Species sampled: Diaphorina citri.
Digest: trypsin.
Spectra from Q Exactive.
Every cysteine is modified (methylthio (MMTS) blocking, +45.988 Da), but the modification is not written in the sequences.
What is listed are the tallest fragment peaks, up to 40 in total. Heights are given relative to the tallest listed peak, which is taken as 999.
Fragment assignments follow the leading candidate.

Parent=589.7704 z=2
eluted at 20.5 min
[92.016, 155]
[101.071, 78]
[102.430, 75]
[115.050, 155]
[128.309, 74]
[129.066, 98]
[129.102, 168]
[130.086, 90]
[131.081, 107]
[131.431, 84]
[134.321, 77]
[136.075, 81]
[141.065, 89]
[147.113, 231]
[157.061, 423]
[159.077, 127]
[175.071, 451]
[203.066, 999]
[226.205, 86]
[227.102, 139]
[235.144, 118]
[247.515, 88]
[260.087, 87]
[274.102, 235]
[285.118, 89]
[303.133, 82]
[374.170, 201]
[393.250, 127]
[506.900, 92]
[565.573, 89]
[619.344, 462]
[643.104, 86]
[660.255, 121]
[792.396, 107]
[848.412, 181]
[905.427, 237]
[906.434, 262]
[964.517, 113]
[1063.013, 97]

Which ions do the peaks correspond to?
[(147.11, "y1 +K"), (393.25, "y3 +FV"), (619.34, "y5 +PE"), (848.41, "y8 +GGD"), (905.43, "y9 +G"), (203.07, "b2 +SD"), (274.10, "b3 +A"), (129.10, "y1-H2O"), (130.09, "y1-NH3"), (175.07, "a2"), (101.07, "int(AG-CO)"), (115.05, "int(GG)"), (129.07, "int(AG)"), (227.10, "int(PE)"), (374.17, "int(PEF)"), (906.43, "y9 isotope")]

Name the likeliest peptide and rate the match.
  SDAGGGDPEFVK [secure, 99%]

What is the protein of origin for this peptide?
Troponin T isoform X4 (LOC103514096, A0A3Q0J8A6), residues 25 to 36.